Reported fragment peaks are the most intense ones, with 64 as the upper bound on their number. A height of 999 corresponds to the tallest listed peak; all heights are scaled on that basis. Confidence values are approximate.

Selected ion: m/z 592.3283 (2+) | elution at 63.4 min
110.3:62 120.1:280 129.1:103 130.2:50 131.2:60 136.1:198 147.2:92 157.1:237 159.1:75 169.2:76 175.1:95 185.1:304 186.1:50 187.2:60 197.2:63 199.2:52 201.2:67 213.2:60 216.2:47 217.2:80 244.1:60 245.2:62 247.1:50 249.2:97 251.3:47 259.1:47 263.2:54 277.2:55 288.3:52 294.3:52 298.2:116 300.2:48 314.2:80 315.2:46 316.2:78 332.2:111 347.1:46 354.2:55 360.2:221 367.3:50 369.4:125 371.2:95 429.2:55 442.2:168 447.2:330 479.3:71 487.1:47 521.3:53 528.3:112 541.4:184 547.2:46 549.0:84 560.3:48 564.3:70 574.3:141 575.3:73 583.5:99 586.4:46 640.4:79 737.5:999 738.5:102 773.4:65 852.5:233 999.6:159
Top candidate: SPFDPVVAPVR
Est. probability: 99%
Other candidates: none in contention
Intensity explained: 55%
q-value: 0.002
Observed mass: 1182.642 Da
Marked peaks:
737.5 y7
447.2 b4
185.1 b2
120.1 immonium F
157.1 a2 or y1-H2O
852.5 y8
541.4 y5
442.2 y4
999.6 y9
369.4 y7++
332.2 b3
738.5 y7 iso1
583.5 prec-H2O++
175.1 y1
371.2 y3
549.0 y10++
314.2 b3-H2O
640.4 y6
354.2 y3-NH3
429.2 b4-H2O

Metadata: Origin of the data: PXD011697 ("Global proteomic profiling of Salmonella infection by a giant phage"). Taxonomy: Salmonella phage SPN3US. The sample: material: cells; medium: M9CA medium with glucose. Proteolytic enzyme: trypsin. Instrument | Orbitrap Fusion Lumos. The fragment scans are low resolution (about ±0.5 m/z).